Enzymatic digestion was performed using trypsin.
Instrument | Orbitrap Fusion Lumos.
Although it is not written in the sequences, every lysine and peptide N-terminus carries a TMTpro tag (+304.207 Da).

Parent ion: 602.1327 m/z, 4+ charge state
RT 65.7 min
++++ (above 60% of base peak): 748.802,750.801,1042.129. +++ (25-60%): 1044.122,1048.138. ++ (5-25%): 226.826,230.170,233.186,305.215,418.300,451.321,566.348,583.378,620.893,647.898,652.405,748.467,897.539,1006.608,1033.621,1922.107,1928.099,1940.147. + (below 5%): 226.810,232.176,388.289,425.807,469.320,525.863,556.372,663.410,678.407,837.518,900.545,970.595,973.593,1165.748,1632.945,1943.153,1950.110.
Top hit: LKSLDEIKDK (near certain, 99%)
Formula: C84[13C]28H193N17[15N]8O30 | Monoisotopic mass: 2404.5047 Da | Error: -1.3 ppm | Intensity explained: 18% | Backbone bonds with an ion: 8 of 9 | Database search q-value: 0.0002 | Stretches of unproven order: I7-K8
Interpreted peaks:
| m/z | ion |
|---|---|
| 305.215 | cleaved tag |
| 418.300 | b1 |
| 425.807 | b2^2+ |
| 451.321 | y1 |
| 469.320 | b3^2+ |
| 525.863 | b4^2+ |
| 556.372 | y4^2+ |
| 566.348 | y2 |
| 583.378 | b5^2+ |
| 620.893 | y5^2+ |
| 647.898 | b6^2+ |
| 652.405 | b9^3+ |
| 663.410 | y9^3+ |
| 678.407 | y6^2+ |
| 1165.748 | b5 |